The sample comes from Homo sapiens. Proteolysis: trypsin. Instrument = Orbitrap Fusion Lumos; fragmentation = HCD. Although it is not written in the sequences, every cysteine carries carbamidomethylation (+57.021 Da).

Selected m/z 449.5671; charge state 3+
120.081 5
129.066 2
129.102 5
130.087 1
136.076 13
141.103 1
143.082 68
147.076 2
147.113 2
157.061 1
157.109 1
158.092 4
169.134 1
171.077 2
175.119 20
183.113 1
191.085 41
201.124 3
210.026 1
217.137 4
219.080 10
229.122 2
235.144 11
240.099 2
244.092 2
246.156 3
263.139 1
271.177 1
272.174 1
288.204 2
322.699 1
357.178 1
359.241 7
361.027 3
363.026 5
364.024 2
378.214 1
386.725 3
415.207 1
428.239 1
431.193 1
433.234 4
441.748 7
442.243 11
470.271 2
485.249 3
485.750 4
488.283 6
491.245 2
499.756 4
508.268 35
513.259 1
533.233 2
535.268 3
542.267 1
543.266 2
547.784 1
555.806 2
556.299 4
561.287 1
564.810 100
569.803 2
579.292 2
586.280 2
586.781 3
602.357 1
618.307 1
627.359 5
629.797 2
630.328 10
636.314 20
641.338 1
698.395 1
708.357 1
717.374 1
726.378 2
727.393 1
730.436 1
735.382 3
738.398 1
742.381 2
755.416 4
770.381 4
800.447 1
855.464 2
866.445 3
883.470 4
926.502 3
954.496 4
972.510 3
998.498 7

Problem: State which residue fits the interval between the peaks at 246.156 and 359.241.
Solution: The peaks are 113.085 apart, matching leucine or isoleucine (L/I) with residue mass 113.084.

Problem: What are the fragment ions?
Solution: 157.109 (y1-H2O), 158.092 (y1-NH3), 175.119 (y1), 191.085 (a2), 219.080 (b2), 244.092 (int(DQ)), 246.156 (y2), 322.699 (y5++), 357.178 (int(LDQ)), 359.241 (y3), 378.214 (y6-NH3++), 386.725 (y6++), 441.748 (y7-H2O++), 442.243 (y7-NH3++), 470.271 (y4-H2O), 488.283 (y4), 499.756 (y8-NH3++), 508.268 (y8++), 542.267 (b9-H2O++), 555.806 (y9-H2O++), 556.299 (y9-NH3++), 564.810 (y9++), 627.359 (y5-NH3), 630.328 (y10++), 755.416 (y6-NH3), 883.470 (y7-NH3), 998.498 (y8-NH3)

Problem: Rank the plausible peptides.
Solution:
* SMLDQQRELAR, probability 0.99

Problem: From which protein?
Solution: Bromodomain-containing protein 4 (BRD4, O60885), residues 1319 to 1329.

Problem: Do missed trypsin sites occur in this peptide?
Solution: The sequence shows 1: after R7.

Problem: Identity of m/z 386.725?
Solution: m/z 386.725 is identified as y6++, representing the last 6 residues (QRELAR), charge 2+.